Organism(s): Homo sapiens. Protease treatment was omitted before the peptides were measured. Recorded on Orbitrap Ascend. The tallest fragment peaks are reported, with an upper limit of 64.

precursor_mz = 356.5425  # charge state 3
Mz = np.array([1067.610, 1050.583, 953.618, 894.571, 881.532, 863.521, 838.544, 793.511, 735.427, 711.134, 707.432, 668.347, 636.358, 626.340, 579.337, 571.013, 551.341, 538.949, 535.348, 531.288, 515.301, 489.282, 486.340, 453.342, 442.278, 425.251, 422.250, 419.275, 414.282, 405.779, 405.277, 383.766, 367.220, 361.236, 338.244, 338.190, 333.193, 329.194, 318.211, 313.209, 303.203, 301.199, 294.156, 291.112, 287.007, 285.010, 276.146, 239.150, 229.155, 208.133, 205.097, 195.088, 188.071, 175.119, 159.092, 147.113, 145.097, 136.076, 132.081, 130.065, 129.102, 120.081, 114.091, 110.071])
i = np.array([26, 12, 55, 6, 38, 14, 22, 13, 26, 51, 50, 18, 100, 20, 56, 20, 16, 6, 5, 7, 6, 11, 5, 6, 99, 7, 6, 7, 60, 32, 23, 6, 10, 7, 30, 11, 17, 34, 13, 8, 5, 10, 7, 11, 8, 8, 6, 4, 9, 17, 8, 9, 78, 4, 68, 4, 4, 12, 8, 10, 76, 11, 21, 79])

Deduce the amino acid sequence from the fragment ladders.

Precursor at m/z 356.5425 and 3+, hence neutral mass 1066.606 Da.

Reading from the C-terminal end, the y series starts at water plus a proton (19.018):
y1 205.097: +186.079 = W
y2 333.193: +128.096 = K
y(n) 489.282: +156.089 = a mass that would fit R, or G + V
y(n) 626.340: +137.058 = H
Step from the last y ion to MH+: 441.27 = an unresolved gap

b fragments, read from the N-terminus, starting with one proton (1.007):
b(n) 329.194: +328.187 = an unresolved gap
b(n) 442.278: +113.084 = L/I
b(n) 579.337: +137.059 = H
b(n) 636.358: +57.021 = G
b(n) 735.427: +99.069 = V
b(n) 863.521: +128.094 = K
Last b -> MH+ - H2O (whole peptide): 186.08 = W

So far the sequence reads [328.187]LHGVKW, with masses in place of the unread parts. L is written for L/I.

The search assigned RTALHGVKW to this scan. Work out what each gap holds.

Gap 328.187 -> RTA (328.186)
The peptide's calculated mass is 1066.604 Da.

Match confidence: 0.99
Annotated peaks: immonium H = 110.07; immonium W = 159.09; y1 = 205.10; internal HGV = 294.16; a3 = 301.20; b3 = 329.19; y2 = 333.19; a4 = 414.28; internal HGVK = 422.25; b4-NH3 = 425.25; b4 = 442.28; y4 = 489.28; a5 = 551.34; b5 = 579.34; y5 = 626.34; b6 = 636.36; a7 = 707.43; b7 = 735.43; b8 = 863.52; precursor = 1067.61